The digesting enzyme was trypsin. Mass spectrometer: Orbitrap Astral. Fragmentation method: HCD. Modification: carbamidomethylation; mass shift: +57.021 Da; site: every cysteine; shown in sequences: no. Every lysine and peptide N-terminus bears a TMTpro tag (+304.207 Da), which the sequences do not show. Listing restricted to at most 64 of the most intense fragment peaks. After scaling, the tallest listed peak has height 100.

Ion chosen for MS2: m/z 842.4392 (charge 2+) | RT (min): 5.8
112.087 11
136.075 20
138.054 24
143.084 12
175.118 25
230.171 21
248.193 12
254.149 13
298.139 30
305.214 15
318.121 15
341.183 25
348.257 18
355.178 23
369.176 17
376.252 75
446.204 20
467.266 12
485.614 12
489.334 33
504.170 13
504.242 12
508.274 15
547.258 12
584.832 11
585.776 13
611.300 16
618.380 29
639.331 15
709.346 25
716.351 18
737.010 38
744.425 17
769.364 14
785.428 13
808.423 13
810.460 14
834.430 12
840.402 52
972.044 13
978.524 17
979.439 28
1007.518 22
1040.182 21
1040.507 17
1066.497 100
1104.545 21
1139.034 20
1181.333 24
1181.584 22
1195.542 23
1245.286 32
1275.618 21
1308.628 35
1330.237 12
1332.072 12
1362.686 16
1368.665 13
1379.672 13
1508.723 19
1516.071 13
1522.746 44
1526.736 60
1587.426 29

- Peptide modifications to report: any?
  No, there is none to report.

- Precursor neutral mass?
  Using (m/z − 1.00728) × 2, the mass is 1682.864 Da.

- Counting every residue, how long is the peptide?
  Residue count: 12.

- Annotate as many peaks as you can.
  112.087: R-17 immonium
136.075: Y immonium
175.118: y1
298.139: internal PEA
305.214: tag ion
318.121: y2-17
348.257: a1
369.176: internal PEAA
376.252: b1
489.334: b2
611.300: y4
618.380: b3
769.364: y6
840.402: y7
1066.497: y9
1195.542: y10
1308.628: y11

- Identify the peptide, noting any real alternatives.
  ALEPEAASIYCR (firm, 99%)

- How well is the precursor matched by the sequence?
  Calculated m/z: 842.4384; error: +0.9 ppm.

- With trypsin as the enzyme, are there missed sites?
  No missed cleavages.

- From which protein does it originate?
  Heat shock 70 kDa protein 12A (HSPA12A, O43301), residues 236 to 247.